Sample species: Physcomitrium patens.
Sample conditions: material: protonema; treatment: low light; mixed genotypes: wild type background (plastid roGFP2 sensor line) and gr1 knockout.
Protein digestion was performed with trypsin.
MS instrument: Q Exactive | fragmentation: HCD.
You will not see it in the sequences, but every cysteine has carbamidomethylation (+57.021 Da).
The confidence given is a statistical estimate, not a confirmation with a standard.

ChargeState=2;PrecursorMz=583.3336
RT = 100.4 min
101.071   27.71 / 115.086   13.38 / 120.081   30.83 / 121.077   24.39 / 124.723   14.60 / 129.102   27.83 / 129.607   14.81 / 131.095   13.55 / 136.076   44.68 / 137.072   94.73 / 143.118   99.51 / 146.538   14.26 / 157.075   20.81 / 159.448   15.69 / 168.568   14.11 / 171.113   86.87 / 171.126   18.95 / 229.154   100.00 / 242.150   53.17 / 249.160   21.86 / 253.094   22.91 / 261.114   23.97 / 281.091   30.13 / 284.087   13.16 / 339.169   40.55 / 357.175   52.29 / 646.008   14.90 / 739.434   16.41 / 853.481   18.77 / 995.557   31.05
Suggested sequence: AVAANDGKPLPL, probability 90%
Mods: none
Formula: C52H88N14O16
Mass error: +2.0 ppm
Cleavages seen: 5 of 11
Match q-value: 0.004
Neutral mass: 1164.653 Da
Residues whose order the peaks leave open: A1-V2, D6-L10, P11-L12
Fragment annotation:
229.154,y2
143.118,a2
171.113,b2
242.150,b3
995.557,y10
853.481,y8
739.434,y7